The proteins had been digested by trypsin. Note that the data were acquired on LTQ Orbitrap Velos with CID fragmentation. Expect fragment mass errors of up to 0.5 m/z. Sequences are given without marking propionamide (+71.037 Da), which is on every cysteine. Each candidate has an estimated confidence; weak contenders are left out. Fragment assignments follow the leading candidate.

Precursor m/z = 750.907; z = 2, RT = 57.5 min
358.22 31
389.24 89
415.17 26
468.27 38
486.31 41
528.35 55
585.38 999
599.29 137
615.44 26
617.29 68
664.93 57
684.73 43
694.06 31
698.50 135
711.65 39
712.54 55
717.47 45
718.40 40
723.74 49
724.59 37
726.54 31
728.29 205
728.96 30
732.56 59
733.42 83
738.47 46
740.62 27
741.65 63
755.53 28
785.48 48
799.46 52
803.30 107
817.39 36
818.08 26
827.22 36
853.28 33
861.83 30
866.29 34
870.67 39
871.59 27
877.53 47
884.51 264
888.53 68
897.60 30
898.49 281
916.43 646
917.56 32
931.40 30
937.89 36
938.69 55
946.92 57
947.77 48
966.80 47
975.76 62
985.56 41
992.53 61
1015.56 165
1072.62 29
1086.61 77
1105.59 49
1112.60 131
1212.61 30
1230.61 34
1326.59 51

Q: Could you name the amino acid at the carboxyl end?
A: The residue is arginine (R).

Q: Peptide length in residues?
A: 14 amino acid residues.

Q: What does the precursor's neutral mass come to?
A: 1499.799 Da, which is the difference m/z − 1.00728 multiplied by 2.

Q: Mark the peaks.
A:
| m/z | ion |
|---|---|
| 389.24 | y3 +TIR |
| 585.38 | y5 +PV |
| 698.50 | y6 +L |
| 755.53 | y7 +G |
| 884.51 | y8 +E |
| 1015.56 | y9 +M |
| 1086.61 | y10 +A |
| 664.93 | y12 2+ +LE |
| 415.17 | b4 |
| 486.31 | b5 +A |
| 617.29 | b6 +M |
| 803.30 | b8 +EG |
| 916.43 | b9 +L |
| 1112.60 | b11 +PV |
| 738.47 | y7-NH3 |
| 468.27 | b5-H2O |
| 599.29 | b6-H2O |
| 728.29 | b7-H2O |
| 898.49 | b9-H2O |
| 917.56 | b9 M+1 |

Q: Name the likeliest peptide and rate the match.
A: ATLEAMEGLPVTIR [0.99]

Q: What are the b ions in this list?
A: b4, b5, b6, b8, b9 and b11.

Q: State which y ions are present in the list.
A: y3, y5, y6, y7, y8, y9, y10 and y12.

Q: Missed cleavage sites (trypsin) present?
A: There are none.

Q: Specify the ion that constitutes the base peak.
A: That's y5 at m/z 585.38, in other words the last 5 residues (PVTIR), charge 1+.